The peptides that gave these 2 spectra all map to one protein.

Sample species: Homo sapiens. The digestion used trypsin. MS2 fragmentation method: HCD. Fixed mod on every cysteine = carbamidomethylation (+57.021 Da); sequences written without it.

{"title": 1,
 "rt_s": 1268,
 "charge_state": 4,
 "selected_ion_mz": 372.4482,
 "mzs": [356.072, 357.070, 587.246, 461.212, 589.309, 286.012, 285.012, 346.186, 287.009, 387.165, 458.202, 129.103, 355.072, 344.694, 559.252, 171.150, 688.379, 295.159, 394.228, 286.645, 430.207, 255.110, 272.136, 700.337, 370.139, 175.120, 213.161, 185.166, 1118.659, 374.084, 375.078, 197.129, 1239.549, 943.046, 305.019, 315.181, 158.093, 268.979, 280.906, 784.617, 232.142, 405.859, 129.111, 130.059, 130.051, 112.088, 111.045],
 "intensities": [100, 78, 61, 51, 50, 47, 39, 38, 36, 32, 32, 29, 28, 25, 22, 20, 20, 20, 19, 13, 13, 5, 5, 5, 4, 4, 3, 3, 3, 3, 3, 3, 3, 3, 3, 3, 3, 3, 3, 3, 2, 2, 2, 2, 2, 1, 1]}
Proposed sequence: DRDAEIVVKDNGR
Chance of being right: 99%
Runners-up: n/a
Identified fragments: 112.088 is imm. R-17, 158.093 is y1-17, 175.120 is y1, 185.166 is IV-28 internal, 213.161 is IV internal, 232.142 is y2, 255.110 is b2-17, 272.136 is b2, 286.645 is y5-17^2, 295.159 is y5^2, 344.694 is y6^2, 346.186 is y3, 370.139 is b3-17, 387.165 is b3, 394.228 is y7^2, 430.207 is a4, 458.202 is b4, 461.212 is y4, 559.252 is a5, 587.246 is b5, 589.309 is y5, 688.379 is y6, 700.337 is b6

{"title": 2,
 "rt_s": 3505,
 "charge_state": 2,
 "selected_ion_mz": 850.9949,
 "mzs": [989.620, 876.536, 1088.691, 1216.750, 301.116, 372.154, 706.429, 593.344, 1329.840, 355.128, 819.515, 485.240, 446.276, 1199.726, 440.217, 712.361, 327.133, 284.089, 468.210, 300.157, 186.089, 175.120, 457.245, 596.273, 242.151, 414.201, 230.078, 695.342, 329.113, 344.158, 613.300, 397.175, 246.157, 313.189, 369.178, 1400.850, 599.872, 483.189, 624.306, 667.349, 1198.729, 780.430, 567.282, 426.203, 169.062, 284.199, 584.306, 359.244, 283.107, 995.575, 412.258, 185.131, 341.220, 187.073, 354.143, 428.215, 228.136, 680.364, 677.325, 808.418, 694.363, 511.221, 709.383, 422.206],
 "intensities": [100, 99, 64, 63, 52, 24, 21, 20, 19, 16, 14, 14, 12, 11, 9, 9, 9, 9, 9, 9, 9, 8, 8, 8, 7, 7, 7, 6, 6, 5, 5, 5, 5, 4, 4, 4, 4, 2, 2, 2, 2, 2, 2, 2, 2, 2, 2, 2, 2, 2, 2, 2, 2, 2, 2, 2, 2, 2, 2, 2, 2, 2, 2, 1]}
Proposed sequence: ANDALQVLGLLFSLAR
Chance of being right: 98%
Runners-up: n/a
Identified fragments: 169.062 is b2-17, 175.120 is y1, 185.131 is AL internal, 186.089 is b2, 187.073 is DA internal, 228.136 is QV internal, 230.078 is ND internal, 242.151 is LQ internal, 246.157 is y2, 283.107 is b3-18, 284.089 is b3-17, 284.199 is LGL internal, 300.157 is DAL internal, 301.116 is b3, 313.189 is ALQ internal, 341.220 is LQV internal, 344.158 is a4, 354.143 is b4-18, 355.128 is b4-17, 359.244 is y3, 372.154 is b4, 412.258 is ALQV internal, 414.201 is NDAL internal, 428.215 is DALQ internal, 446.276 is y4, 457.245 is a5, 468.210 is b5-17, 485.240 is b5, 593.344 is y5, 596.273 is b6-17, 599.872 is y11-18^2, 613.300 is b6, 694.363 is b7-18, 695.342 is b7-17, 706.429 is y6, 712.361 is b7, 819.515 is y7, 876.536 is y8, 989.620 is y9, 1088.691 is y10, 1198.729 is y11-18, 1199.726 is y11-17, 1216.750 is y11, 1329.840 is y12

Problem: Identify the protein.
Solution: Receptor tyrosine-protein kinase erbB-3 (ERBB3, P21860).

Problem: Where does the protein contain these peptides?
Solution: ANDALQVLGLLFSLAR (3-18), DRDAEIVVKDNGR (169-181).

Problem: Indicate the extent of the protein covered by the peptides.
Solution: Covered: 29 of 1342 residues = 2%.